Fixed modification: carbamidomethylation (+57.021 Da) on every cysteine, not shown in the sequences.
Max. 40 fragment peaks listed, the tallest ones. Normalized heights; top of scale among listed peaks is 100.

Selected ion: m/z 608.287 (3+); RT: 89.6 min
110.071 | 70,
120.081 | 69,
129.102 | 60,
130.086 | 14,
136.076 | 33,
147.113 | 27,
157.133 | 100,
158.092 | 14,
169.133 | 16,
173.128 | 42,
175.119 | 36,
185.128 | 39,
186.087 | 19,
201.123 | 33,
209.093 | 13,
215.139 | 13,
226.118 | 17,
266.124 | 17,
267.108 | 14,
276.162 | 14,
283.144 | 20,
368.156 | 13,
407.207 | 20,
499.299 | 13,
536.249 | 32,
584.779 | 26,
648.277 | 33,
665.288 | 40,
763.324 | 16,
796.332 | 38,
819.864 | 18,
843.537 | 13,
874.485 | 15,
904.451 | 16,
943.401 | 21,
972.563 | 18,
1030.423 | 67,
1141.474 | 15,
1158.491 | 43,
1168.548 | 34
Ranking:
1. ALITEHQSFMEEMTR 99%
Elemental formula: C77H123N21O26S2; Intensity explained: 62%; Backbone bonds with an ion: 11 of 14; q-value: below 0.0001; Protein: Microtubule-actin cross-linking factor 1, isoforms 6/7 (Macf1, Q69ZZ9); Location: 2835-2849; Species: Mus musculus
Fragment matches:
- 110.071: imm. H
- 120.081: imm. F
- 157.133: a2
- 158.092: y1-NH3
- 175.119: y1
- 185.128: b2
- 215.139: int. IT
- 266.124: int. HQ
- 267.108: int. EH
- 368.156: int. TEH
- 407.207: y3
- 536.249: y4
- 648.277: y10++
- 665.288: y5
- 763.324: y12++
- 796.332: y6
- 819.864: y13++
- 943.401: y7
- 1030.423: y8
- 1141.474: y9-NH3
- 1158.491: y9

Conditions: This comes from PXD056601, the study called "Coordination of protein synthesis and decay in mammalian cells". This sample is of Mus musculus origin. Cleaved with trypsin. The instrument was Orbitrap Exploris 480, and the fragmentation method was HCD.